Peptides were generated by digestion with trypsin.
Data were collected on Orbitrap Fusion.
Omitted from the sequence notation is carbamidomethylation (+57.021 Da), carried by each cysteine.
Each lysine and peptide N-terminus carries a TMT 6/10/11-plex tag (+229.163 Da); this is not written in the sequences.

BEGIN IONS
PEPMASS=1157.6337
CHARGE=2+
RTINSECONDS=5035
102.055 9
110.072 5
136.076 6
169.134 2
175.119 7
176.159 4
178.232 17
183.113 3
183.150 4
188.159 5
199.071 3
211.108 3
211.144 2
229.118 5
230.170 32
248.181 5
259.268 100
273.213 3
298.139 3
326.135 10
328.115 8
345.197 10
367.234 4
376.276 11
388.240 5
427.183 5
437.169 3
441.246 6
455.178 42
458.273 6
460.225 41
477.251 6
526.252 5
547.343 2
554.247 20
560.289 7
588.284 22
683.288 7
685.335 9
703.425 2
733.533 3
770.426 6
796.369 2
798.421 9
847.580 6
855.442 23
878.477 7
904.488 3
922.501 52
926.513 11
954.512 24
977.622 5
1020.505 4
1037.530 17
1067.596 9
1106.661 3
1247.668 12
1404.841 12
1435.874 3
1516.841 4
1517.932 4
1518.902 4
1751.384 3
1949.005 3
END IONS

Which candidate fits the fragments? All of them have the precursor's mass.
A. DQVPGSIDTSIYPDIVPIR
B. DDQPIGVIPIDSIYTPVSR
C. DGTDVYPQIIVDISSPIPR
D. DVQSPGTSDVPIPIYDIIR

B = DDQPIGVIPIDSIYTPVSR. b and y ions matched to peaks: 3 for A, 14 for B, 2 for C and 2 for D.

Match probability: 0.99
Peak assignments: 922.50 [y8]; 460.23 [b2]; 230.17 [whole tag]; 954.51 [b7]; 855.44 [b6]; 588.28 [b3]; 1037.53 [y9]; 1247.67 [y11]; 926.51 [a7]; 345.20 [b1]; 1067.60 [b8]; 685.34 [b4]; 798.42 [b5]; 560.29 [a3]; 175.12 [y1]; 458.27 [y4]; 441.25 [y4-17]; 136.08 [imm. Y]; 770.43 [a5]; 1020.51 [y9-17]; 367.23 [internal PIGV]; 1516.84 [y14]; 904.49 [y8-18]